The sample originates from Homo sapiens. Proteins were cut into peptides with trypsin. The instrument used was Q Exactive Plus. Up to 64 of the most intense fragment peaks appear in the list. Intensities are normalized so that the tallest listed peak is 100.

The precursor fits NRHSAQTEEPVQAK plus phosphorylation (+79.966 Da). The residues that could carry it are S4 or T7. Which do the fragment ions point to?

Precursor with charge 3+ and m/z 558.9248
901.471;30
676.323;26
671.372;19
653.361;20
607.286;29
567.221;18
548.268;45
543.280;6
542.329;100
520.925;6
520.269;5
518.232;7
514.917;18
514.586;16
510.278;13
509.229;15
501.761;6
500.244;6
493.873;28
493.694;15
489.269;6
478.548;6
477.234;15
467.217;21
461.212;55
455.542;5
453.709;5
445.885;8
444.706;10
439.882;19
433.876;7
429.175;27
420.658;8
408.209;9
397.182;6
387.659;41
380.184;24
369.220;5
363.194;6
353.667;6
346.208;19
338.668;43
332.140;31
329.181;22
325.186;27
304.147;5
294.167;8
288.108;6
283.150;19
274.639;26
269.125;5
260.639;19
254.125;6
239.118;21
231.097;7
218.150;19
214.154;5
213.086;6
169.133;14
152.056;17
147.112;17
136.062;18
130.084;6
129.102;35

Checked against b4++ at 288.108 and b6++ at 387.659: S4 fits, no fit for T7. NRHS(ph)AQTEEPVQAK, with S4 as the site.

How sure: 99%
Fragment ions: y5+ at 542.329, b5-H3PO4+ at 548.268, b6-H3PO4++ at 338.668, b6++ at 387.659, y1-H2O+ at 129.102, b7-H2O++ at 429.175, internal-PVQ at 325.186, b5-H3PO4++ at 274.639, b6-H3PO4+ at 676.323, y3-NH3+ at 329.181, b4-H3PO4++ at 239.118, y6-H2O+ at 653.361, y2+ at 218.150, y6+ at 671.372, y3+ at 346.208, b9++ at 567.221, y1+ at 147.112, b4-H3PO4+ at 477.234, b8-H2O++ at 493.694, b3+ at 408.209, internal-RH at 294.167, b9-H3PO4++ at 518.232, internal-TE at 231.097, b2-NH3+ at 254.125, b4++ at 288.108, y1-NH3+ at 130.084, internal-TE-H2O at 213.086, b8-H3PO4++ at 453.709